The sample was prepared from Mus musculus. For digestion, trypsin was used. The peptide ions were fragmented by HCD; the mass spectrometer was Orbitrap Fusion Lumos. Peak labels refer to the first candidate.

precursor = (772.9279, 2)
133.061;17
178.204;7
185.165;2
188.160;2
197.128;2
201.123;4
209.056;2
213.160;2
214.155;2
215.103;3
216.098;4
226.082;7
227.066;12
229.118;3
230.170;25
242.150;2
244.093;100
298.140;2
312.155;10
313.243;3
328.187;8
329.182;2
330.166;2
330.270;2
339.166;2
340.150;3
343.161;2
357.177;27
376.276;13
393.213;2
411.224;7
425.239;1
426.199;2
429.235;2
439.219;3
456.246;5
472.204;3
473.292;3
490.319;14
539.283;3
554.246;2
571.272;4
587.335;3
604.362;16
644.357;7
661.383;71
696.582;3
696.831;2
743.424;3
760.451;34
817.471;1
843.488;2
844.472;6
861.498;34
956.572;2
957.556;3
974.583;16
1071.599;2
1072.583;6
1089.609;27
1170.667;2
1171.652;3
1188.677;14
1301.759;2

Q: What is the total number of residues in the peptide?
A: A total of 12 residues.

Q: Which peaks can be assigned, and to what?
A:
int. IV-CO 185.165
int. TV 201.123
int. IV 213.160
int. QI-CO 214.155
int. VD 215.103
a2 216.098
b2-H2O 226.082
b2-NH3 227.066
int. DL 229.118
cleaved tag 230.170
int. QI 242.150
b2 244.093
int. DLT-H2O 312.155
int. IVD 328.187
a3 329.182
int. DLT 330.166
b3-H2O 339.166
b3-NH3 340.150
b3 357.177
y1 376.276
int. VDLT 429.235
b4-NH3 439.219
b4 456.246
y2-NH3 473.292
y2 490.319
b5-NH3 554.246
b5 571.272
y3-NH3 587.335
y3 604.362
y4-NH3 644.357
y4 661.383
y5-NH3 743.424
y5 760.451
y6-H2O 843.488
y6-NH3 844.472
y6 861.498
y7-H2O 956.572
y7-NH3 957.556
y7 974.583
y8-H2O 1071.599
y8-NH3 1072.583
y8 1089.609
y9-H2O 1170.667
y9-NH3 1171.652
y9 1188.677
y10 1301.759

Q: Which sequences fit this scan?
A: DQIVDLTVGNNK(tmt) - almost certain

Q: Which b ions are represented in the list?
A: b2, b3, b4 and b5.

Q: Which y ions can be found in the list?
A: y1, y2, y3, y4, y5, y6, y7, y8, y9 and y10.

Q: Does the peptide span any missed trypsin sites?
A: Zero missed sites.

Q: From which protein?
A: Keratin, type I cytoskeletal 9 (KRT9, P35527, Homo sapiens), residues 213 to 224.